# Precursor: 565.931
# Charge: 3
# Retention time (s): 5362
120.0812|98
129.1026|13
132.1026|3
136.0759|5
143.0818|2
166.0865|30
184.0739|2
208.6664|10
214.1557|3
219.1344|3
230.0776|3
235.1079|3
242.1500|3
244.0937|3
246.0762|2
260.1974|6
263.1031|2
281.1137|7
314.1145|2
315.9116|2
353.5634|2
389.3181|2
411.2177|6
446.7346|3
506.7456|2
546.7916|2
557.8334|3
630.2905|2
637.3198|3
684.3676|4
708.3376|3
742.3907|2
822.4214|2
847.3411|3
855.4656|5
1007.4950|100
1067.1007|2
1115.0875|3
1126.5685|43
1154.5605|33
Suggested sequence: AANEKAVHADFFNDF, probability 99%
Mods: none
Formula: C77H106N20O24
Theoretical neutral mass: 1694.7689 Da
Bonds covered: 8 of 14
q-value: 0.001
Species: Homo sapiens
Peak identities: 120.0812 -> imm. F | 143.0818 -> b2 | 166.0865 -> y1 | 230.0776 -> internal ND | 244.0937 -> internal NE | 263.1031 -> y2-H2O | 281.1137 -> y2 | 411.2177 -> b8++ | 446.7346 -> b9++ | 684.3676 -> b7 | 708.3376 -> b13++ | 1007.4950 -> b10 | 1126.5685 -> a11 | 1154.5605 -> b11

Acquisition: Organism(s): Homo sapiens. Experimental condition: material: ovarian tumor tissue; clinical group: high-grade serous ovarian carcinoma; extract: MHC class I immunoprecipitated peptides (W6/32). No protease digestion was performed before the peptides were measured. Instrument: Q Exactive HF.